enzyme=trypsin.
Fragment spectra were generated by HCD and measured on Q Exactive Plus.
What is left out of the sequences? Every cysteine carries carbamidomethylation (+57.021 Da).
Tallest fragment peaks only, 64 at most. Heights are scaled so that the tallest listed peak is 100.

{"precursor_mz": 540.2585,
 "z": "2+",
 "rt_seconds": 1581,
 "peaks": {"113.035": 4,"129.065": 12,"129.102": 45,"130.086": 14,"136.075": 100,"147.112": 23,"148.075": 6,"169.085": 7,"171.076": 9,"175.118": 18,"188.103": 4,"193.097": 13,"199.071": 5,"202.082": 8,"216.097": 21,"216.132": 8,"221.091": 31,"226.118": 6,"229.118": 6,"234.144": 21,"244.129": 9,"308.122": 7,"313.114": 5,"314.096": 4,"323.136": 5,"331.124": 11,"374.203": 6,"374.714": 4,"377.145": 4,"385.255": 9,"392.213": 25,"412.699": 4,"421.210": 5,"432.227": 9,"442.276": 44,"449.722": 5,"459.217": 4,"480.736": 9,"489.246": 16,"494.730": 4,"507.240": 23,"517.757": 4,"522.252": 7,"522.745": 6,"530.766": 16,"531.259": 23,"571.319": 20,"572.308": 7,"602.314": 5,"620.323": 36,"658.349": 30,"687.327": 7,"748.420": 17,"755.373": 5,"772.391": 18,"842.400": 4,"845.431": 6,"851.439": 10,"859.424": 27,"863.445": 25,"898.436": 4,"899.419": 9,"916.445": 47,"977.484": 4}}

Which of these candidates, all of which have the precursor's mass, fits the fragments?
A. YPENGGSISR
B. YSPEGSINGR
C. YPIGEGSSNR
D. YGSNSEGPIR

D, which is YGSNSEGPIR.

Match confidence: 99%
Matched peaks:
- 136.08: imm(Y)
- 916.45: y9
- 442.28: y4
- 221.09: b2
- 658.35: y6
- 859.42: y8
- 571.32: y5
- 175.12: y1
- 772.39: y7
- 193.10: a2
- 331.12: int(NSE)
- 385.26: y3
- 899.42: y9-NH3
- 202.08: int(SN)
- 308.12: b3
- 449.72: y9-H2O²⁺
- 421.21: y8-H2O²⁺
- 313.11: int(NSE-H2O)
- 755.37: y7-NH3
- 898.44: y9-H2O
- 842.40: y8-NH3